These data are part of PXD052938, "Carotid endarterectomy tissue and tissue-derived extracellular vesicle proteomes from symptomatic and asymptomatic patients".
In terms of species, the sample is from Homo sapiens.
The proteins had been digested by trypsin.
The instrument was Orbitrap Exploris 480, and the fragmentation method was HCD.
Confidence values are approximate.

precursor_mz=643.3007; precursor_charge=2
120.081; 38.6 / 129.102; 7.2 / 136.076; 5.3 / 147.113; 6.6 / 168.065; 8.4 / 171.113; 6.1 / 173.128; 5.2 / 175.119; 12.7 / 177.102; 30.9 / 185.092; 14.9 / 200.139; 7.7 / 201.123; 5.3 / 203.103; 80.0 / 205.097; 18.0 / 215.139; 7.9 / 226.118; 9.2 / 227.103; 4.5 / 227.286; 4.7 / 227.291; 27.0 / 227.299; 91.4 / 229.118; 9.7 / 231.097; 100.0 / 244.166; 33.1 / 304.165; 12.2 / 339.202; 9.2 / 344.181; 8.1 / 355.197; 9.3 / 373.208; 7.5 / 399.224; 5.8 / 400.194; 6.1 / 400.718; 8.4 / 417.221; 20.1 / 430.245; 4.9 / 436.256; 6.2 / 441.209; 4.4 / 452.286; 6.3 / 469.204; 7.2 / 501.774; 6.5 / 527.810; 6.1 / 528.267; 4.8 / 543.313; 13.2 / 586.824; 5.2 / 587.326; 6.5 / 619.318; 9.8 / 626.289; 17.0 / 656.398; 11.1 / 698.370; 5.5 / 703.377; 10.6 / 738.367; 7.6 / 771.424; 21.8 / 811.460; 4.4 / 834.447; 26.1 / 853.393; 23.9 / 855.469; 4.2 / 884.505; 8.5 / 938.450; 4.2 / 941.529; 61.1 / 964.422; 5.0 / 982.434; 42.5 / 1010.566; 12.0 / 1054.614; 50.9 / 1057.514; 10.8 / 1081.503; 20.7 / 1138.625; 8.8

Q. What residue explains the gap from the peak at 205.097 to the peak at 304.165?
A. gap=99.068; residue=valine (V); residue mass=99.068

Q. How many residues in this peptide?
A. Peptide length = 11 residues.

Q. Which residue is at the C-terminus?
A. Lysine (K).

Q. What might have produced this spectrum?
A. GFVEDLDESFK
ID confidence: very high
Alternative assignments: none in contention

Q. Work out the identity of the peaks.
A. 147.113 -> y1, 738.367 -> y6, 853.393 -> y7, 982.434 -> y8, 1081.503 -> y9, 205.097 -> b2, 304.165 -> b3, 129.102 -> y1-H2O, 964.422 -> y8-H2O, 177.102 -> a2, 120.081 -> imm F
Probable co-eluting peptide: TELGLDLGLEPK (2+), giving 231.097 -> b2, 244.166 -> y2, 344.181 -> b3, 373.208 -> y3, 543.313 -> y5, 656.398 -> y6, 771.424 -> y7, 884.505 -> y8, 941.529 -> y9, 1054.614 -> y10